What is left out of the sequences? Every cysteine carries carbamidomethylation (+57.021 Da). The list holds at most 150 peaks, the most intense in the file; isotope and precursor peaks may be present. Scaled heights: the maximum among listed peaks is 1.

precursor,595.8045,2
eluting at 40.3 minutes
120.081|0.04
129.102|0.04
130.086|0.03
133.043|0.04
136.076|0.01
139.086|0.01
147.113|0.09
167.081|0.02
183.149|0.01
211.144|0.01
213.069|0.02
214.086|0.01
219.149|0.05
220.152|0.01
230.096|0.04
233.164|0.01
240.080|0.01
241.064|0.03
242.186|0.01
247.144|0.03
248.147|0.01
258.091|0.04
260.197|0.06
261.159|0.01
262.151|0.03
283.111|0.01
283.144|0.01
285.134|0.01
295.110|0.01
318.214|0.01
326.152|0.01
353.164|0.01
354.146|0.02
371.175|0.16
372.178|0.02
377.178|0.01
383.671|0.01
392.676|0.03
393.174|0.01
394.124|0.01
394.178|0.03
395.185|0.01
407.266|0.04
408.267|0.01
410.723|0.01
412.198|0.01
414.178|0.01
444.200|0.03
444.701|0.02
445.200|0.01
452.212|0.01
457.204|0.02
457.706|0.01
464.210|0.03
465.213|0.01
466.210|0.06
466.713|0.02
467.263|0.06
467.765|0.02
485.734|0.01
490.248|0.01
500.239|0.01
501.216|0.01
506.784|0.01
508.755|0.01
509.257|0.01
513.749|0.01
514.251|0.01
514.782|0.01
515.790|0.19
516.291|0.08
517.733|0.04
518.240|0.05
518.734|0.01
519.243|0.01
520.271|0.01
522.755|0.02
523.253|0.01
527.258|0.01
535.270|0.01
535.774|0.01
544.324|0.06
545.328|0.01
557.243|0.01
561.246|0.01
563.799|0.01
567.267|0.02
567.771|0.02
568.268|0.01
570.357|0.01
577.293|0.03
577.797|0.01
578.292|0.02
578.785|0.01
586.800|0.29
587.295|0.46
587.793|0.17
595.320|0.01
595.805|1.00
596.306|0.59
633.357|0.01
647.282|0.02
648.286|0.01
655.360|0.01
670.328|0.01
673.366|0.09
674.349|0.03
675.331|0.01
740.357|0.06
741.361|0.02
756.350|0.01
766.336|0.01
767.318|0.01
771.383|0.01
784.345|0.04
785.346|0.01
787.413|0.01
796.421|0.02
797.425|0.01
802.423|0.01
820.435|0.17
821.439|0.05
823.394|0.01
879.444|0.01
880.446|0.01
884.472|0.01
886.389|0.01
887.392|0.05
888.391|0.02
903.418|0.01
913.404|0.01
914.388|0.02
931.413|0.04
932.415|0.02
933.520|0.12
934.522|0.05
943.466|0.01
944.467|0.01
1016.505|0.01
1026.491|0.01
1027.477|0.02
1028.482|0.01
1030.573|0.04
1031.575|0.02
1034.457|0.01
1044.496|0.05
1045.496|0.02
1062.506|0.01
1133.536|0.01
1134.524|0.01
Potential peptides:
1. CPLFEHFLK | 99%
Modified residues: only the fixed ones
Chemical formula: C57H83N13O13S
Monoisotopic mass: 1189.5954 Da
Precursor error: -0.8 ppm
Share of listed intensity explained: 81%
Precursor neutral mass: 1189.594 Da
Order taken from the database: none
Interpreted peaks: y1 +K = 147.113, y2 +L = 260.197, y3 +F = 407.266, y4 +H = 544.324, y5 +E = 673.366, y6 +F = 820.435, y6 2+ = 410.723, y7 +L = 933.520, y7 2+ = 467.263, y8 +P = 1030.573, y8 2+ = 515.790, b2 +CP = 258.091, b3 +L = 371.175, b4 +F = 518.240, b5 +E = 647.282, b6 +H = 784.345, b6 2+ = 392.676, b7 +F = 931.413, b7 2+ = 466.210, b8 +L = 1044.496, b8 2+ = 522.755, y1-H2O = 129.102, y1-NH3 = 130.086, y2-H2O = 242.186, y5-H2O = 655.360, y6-H2O = 802.423, y8-H2O 2+ = 506.784, b2-H2O = 240.080, b3-H2O = 353.164, b6-H2O = 766.336, b6-H2O 2+ = 383.671, b7-H2O = 913.404, b7-H2O 2+ = 457.204, b8-H2O = 1026.491, b8-H2O 2+ = 513.749, a1 = 133.043, a2 = 230.096, a4 = 490.248, a6 = 756.350, a7 = 903.418, a8 = 1016.505, parent-H2O 2+ = 586.800, parent-NH3 2+ = 587.295, parent 2+ = 595.805, int(PL-CO) = 183.149, int(PL) = 211.144, int(LF-CO) = 233.164, int(LF) = 261.159, int(HF) = 285.134, int(FEH) = 414.178, int(LFEH) = 527.258, int(FEHF) = 561.246, int(PLFEHF) = 771.383, Imm-F = 120.081, b3 M+1 = 372.178, b6 2+ M+1 = 393.174, y3 M+1 = 408.267, b7-H2O 2+ M+1 = 457.706, b7 2+ M+1 = 466.713, y7 2+ M+1 = 467.765, b8-H2O 2+ M+1 = 514.251, y8 2+ M+1 = 516.291, b4 M+1 = 519.243, b8 2+ M+1 = 523.253, y4 M+1 = 545.328, parent-NH3 2+ M+1 = 587.793, parent 2+ M+1 = 596.306, b5 M+1 = 648.286, b6 M+1 = 785.346, y6 M+1 = 821.439, b7 M+1 = 932.415, y7 M+1 = 934.522, y8 M+1 = 1031.575, b8 M+1 = 1045.496

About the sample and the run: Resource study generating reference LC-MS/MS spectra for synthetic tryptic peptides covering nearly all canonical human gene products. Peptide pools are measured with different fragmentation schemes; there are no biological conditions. The sample: run type: standard. Precursors were fragmented using HCD. Sample: chemically synthesised peptides.